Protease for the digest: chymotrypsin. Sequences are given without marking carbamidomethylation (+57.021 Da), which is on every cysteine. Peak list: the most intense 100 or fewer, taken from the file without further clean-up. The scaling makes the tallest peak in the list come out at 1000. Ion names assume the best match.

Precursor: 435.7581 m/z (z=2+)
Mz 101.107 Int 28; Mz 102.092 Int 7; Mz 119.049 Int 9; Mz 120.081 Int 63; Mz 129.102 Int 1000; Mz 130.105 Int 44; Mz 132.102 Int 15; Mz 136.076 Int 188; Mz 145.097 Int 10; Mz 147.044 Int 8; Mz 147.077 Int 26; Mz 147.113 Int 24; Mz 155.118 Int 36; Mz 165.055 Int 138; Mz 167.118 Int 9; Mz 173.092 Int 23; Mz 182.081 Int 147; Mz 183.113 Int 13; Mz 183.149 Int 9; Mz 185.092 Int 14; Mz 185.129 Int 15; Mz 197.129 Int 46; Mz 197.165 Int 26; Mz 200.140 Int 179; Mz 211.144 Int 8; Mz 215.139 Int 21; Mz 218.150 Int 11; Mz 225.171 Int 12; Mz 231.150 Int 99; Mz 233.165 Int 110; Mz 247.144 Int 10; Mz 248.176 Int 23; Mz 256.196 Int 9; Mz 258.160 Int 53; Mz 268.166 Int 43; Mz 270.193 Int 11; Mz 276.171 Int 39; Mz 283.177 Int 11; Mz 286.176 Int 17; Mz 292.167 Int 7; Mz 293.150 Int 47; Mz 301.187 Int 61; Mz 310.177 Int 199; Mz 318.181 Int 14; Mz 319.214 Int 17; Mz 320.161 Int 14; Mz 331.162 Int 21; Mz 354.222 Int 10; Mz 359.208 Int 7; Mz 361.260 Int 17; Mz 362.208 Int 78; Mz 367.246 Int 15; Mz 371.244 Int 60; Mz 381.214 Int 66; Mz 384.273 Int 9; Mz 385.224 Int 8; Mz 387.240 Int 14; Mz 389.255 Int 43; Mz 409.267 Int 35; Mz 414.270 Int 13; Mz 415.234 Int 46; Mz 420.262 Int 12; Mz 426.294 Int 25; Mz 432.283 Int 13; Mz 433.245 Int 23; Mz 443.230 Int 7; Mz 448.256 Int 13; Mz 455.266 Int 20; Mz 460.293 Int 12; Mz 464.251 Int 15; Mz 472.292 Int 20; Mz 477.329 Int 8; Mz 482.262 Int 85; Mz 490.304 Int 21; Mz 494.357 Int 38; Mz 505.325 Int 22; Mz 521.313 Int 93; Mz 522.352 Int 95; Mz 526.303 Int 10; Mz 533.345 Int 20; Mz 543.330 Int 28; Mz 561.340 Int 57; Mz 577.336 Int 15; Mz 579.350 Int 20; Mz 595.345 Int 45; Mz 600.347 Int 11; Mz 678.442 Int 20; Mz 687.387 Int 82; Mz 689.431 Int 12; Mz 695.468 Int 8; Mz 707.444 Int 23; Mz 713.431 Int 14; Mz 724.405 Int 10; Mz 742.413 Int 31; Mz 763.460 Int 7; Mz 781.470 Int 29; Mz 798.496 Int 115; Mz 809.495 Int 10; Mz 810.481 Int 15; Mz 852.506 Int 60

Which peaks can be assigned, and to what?
182.081 = y1 +Y, 310.177 = y2 +K, 381.214 = y3 +A, 482.262 = y4 +T, 595.345 = y5 +I, 742.413 = y6 +F, 276.171 = b2 +KF, 389.255 = b3 +I, 490.304 = b4 +T, 561.340 = b5 +A, 689.431 = b6 +K, 292.167 = y2-H2O, 293.150 = y2-NH3, 464.251 = y4-H2O, 577.336 = y5-H2O, 724.405 = y6-H2O, 258.160 = b2-H2O, 371.244 = b3-H2O, 472.292 = b4-H2O, 543.330 = b5-H2O, 101.107 = a1, 248.176 = a2, 361.260 = a3, 533.345 = a5, 268.166 = int. ITA-H2O, 283.177 = int. TAK-H2O, 286.176 = int. ITA, 301.187 = int. TAK, 362.208 = int. FIT, 414.270 = int. ITAK, 433.245 = int. FITA, 120.081 = imm F, 136.076 = imm Y

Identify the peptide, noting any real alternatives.
KFITAKY
Assignment confidence: 0.99

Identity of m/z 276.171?
The ion b2 gives the peak at m/z 276.171; it corresponds to the first 2 residues (KF), charge 1+.